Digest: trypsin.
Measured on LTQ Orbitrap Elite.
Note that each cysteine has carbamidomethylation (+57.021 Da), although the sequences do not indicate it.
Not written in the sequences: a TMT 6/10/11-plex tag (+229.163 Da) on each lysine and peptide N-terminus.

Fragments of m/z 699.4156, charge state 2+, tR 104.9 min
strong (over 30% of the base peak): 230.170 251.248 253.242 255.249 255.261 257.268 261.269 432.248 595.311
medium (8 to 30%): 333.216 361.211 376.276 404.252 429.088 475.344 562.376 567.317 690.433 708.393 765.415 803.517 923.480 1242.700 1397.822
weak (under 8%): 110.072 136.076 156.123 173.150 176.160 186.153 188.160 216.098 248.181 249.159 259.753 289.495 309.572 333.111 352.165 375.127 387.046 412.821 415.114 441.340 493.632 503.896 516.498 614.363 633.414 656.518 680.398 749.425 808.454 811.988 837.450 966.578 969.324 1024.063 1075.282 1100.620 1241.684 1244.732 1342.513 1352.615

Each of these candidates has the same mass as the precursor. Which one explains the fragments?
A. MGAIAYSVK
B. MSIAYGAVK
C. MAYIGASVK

Chosen: C (MAYIGASVK). Tally of matched b and y ions: 5 for A, 4 for B and 13 for C.

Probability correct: 99%
Ions assigned:
136.076  Y immonium
216.098  int GAS
230.170  cleaved tag
333.216  a(1)+
361.211  b(1)+
376.276  y(1)+
404.252  a(2)+
432.248  b(2)+
475.344  y(2)+
562.376  y(3)+
567.317  a(3)+
595.311  b(3)+
633.414  y(4)+
680.398  a(4)+
690.433  y(5)+
708.393  b(4)+
765.415  b(5)+
803.517  y(6)+
923.480  b(7)+
966.578  y(7)+
1397.822  p+